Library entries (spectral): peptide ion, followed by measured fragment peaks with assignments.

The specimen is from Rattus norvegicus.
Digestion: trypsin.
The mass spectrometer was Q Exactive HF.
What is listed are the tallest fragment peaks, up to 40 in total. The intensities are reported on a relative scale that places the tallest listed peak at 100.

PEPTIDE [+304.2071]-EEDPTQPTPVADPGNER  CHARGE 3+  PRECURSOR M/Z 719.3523
169.133 11 int. PV-CO
171.113 10 int. VA
175.119 13 y1
181.097 9 int. PT-H2O
197.128 4 int. PV
199.108 6 int. PT
230.170 5
305.214 6 whole tag
323.225 11
383.193 5 int. PVAD
434.257 6 b1
555.252 5 y5-NH3
563.299 9 b2
572.279 100 y5
660.316 5 b3-H2O
677.324 4
678.327 73 b3
687.306 4 y6
758.343 12 y7
775.379 5 b4
857.411 6 y8
858.416 17 b5-H2O
876.426 13 b5
954.464 45 y9
976.491 6 a6
986.473 6 b6-H2O
1004.485 16 b6
1134.552 6 y11-H2O
1152.564 22 y11
1197.635 5
1785.900 4
1833.914 8
1838.934 8
1895.919 6
1899.931 11
1978.034 12
1995.052 60
2057.058 22
2155.180 62
2551.251 6
Certainty: 99%

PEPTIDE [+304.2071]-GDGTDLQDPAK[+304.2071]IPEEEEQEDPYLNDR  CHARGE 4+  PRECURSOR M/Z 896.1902
175.119 10 y1
244.093 7 int. QD
305.214 8 whole tag
388.288 13
404.189 6 y3
517.273 6 y4
601.399 33 int. PAK[+304.2071]
635.332 11 b4
686.488 9
714.483 23 int. PAK[+304.2071]I
716.426 12 int. DPAK[+304.2071]
732.348 8 b5-H2O
750.359 87 b5
752.447 7
777.389 100 y6
829.511 9
863.442 27 b6
892.415 16 y7
986.359 7
991.502 11 b7
1021.457 12 y8
1106.529 41 b8
1149.517 9 y9
1278.560 6 y10
1428.773 11
1678.925 6 a11
1706.920 46 b11
1762.740 27 y14
1791.005 10
1820.004 38 b12
1913.988 6
2042.046 7
2240.109 8
2258.123 18
2357.190 10
2476.217 35 y18
2486.232 9
2591.243 6 y19
2615.275 6
2698.312 8
Certainty: 99%

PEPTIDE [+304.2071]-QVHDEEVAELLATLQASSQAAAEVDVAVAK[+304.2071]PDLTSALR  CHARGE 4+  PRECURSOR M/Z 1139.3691
138.055 4
204.087 5
660.404 8 y6
741.392 5
840.460 8
872.483 26 y8
911.500 4
913.467 4 b5
1042.512 23 b6
1141.581 33 b7
1212.617 25 b8
1304.788 6 y9
1313.667 6 a9
1341.661 100 b9
1375.823 14 y10
1426.747 6 a10
1454.744 80 b10
1474.894 10 y11
1545.929 13 y12
1567.829 37 b11
1638.866 16 b12
1644.995 12 y13
1721.902 31 b13-H2O
1739.915 4 b13
1760.026 10 y14
1859.091 8 y15
1988.135 7 y16
2052.094 6 b16
2059.167 9 y17
2130.210 10 y18
2201.246 11 y19
2329.309 5 y20
2416.337 12 y21
2503.371 20 y22
2574.404 17 y23
2684.446 9 y24-H2O
2701.463 14
2814.546 6
2915.593 7
2986.646 5
Certainty: 98%

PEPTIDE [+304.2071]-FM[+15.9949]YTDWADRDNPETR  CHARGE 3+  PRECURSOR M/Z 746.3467
110.071 15
136.076 10 immonium Y
159.092 14 immonium W
175.119 30 y1
230.170 10
276.167 50 y2
305.214 13 whole tag
315.178 12
323.225 15
424.288 23 a1
452.283 12 b1
502.262 13 y4
545.304 13
616.305 37 y5
731.330 11 y6
887.432 29 y7
914.458 25 b5-CH4SO
985.428 10 y8-NH3
1056.469 12 y9-NH3
1148.655 14
1242.550 18 y10-NH3
1259.576 82 y10
1267.643 43
1270.653 31
1331.695 32
1335.708 35
1374.603 17 y11
1426.776 27
1428.781 28
1429.609 14
1492.835 51
1637.703 13
1671.769 10 b11-CH4SO
1897.867 13 b13-CH4SO
1995.871 10
1998.880 25
2012.890 52
2016.903 100
2043.896 10
2174.030 60
Certainty: 99%

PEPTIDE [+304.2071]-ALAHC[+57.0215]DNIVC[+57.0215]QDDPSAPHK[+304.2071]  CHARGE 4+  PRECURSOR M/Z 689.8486
110.071 41 immonium H
167.081 6
235.119 9 int. PH
289.096 5 int. C[+57.0215]Q
305.214 6 whole tag
323.225 6
376.251 7 b1
388.288 5
390.108 6 int. C[+57.0215]DN
404.123 5 int. C[+57.0215]QD
420.241 6
451.320 39 y1
489.335 14 b2
519.150 12 int. C[+57.0215]QDD
560.373 39 b3
588.378 51 y2
598.363 5
669.437 7 a4
685.431 96 y3
697.431 24 b4
756.469 10 y4
779.381 5 y11++
829.467 8 a5
843.501 6 y5
857.462 10 b5
940.553 49 y6
972.489 33 b6
1041.510 10
1055.580 6 y7
1058.537 23 a7
1069.505 5 b7-NH3
1086.530 100 b7
1154.595 9
1171.620 37 a8
1199.616 59 b8
1281.653 5 b9-NH3
1298.684 27 b9
1458.703 15 b10
1816.827 12 b13
3286.833 5
Certainty: 99%